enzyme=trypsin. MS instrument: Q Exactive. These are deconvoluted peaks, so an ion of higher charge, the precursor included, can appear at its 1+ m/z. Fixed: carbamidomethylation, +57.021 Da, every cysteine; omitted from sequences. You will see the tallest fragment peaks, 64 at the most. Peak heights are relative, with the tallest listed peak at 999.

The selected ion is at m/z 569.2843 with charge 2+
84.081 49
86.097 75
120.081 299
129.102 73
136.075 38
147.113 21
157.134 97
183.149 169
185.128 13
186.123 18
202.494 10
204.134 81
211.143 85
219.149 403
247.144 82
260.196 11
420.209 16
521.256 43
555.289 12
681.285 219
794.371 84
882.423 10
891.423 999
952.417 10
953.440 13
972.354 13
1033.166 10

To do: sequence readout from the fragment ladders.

Precursor (2+) at m/z 569.2843: neutral mass 1136.554 Da.

y ions, from the C-terminus, starting at water plus a proton (19.018):
y1 147.113: +128.095 = K
y2 204.134: +57.021 = G
y4 420.209: +216.075 = possibly D + T, or E + S
y5 521.256: +101.047 = T
y6 681.285: +160.029 = C(+57.02)
y7 794.371: +113.086 = L/I
y8 891.423: +97.052 = P
From the last y ion to the intact peptide (MH+): 246.14 = possibly F + V

Together the steps give (246.14 Da)PLCT(216.075 Da)GK, with each open stretch written as its mass. Leu and Ile weigh the same, so both are written L.

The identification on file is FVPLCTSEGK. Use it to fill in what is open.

The gap of 246.14 is FV, calculated 246.137.
The gap of 216.075 is SE, calculated 216.075.
Its calculated mass is 1136.554 Da, and the precursor gives 1136.554.

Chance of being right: 99%
Annotated peaks: 84.081 -> imm(K-NH3) | 86.097 -> imm(L/I) | 120.081 -> imm(F) | 129.102 -> y1-H2O | 147.113 -> y1 | 183.149 -> int(PL-CO) | 186.123 -> y2-H2O | 204.134 -> y2 | 211.143 -> int(PL) | 219.149 -> a2 | 247.144 -> b2 | 420.209 -> y4 | 521.256 -> y5 | 681.285 -> y6 | 794.371 -> y7 | 891.423 -> y8